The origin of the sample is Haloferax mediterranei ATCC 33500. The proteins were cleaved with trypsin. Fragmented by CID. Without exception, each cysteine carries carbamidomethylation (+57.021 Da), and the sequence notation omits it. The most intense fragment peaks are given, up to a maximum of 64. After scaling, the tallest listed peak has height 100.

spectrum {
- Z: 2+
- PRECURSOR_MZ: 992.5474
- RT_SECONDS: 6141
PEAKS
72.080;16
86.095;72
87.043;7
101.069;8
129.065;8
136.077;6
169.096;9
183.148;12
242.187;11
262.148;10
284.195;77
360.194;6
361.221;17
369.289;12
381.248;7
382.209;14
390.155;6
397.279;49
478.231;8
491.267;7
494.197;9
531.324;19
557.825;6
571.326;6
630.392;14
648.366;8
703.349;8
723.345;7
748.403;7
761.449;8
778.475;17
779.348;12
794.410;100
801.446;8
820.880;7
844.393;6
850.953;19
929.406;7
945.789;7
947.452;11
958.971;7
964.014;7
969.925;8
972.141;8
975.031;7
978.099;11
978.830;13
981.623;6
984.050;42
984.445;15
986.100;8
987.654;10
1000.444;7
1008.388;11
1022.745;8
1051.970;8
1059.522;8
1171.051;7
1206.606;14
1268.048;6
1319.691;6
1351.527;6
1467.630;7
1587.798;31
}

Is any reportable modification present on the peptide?
None to report.

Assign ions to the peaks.
y2 262.148, y3 361.221, y5 531.324, y6 630.392, y8 801.446, y10 1059.522, y11 1206.606, y12 1319.691, y15 1587.798, y15++ 794.410, y16++ 850.953, b3 284.195, b4 397.279, b8 778.475, b7-NH3 648.366, b8-NH3 761.449, precursor-NH3++ 984.050, int(GILP) 381.248, int(LPGN) 382.209, immonium V 72.080, immonium L/I 86.095

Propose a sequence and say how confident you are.
1. LGILPGNIFEEGNVGLVSR | 99%

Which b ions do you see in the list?
b3, b4 and b8.

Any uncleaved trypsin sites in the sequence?
Missed cleavages: none.

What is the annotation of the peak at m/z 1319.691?
m/z: 1319.691 | Ion: y12 | Description: the last 12 residues (IFEEGNVGLVSR), charge 1+